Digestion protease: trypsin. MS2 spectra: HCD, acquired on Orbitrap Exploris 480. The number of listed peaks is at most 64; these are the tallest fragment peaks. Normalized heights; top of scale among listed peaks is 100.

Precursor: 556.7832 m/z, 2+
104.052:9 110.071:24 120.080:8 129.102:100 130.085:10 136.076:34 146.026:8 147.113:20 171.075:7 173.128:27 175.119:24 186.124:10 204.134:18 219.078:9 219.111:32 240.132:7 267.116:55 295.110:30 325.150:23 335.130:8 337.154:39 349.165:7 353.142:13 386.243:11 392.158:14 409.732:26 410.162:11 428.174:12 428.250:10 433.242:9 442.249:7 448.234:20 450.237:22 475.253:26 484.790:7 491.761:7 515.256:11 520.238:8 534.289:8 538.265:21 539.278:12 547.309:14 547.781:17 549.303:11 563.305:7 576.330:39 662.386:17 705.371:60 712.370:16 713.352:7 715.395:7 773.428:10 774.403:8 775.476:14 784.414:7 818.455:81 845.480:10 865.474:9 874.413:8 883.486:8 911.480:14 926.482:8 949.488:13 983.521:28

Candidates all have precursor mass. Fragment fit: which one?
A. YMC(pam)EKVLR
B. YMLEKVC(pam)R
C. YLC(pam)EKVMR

B fits best. b and y ions matched: 6 for A, 10 for B and 3 for C.

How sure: probable
Assigned peaks:
818.455	y6
705.371	y5
267.116	a2
576.330	y4
136.076	imm. Y
295.110	b2
475.253	y7 2+
409.732	y6 2+
175.119	y1
448.234	y3
547.781	precursor-H2O 2+
949.488	y7
104.052	imm. M
349.165	y2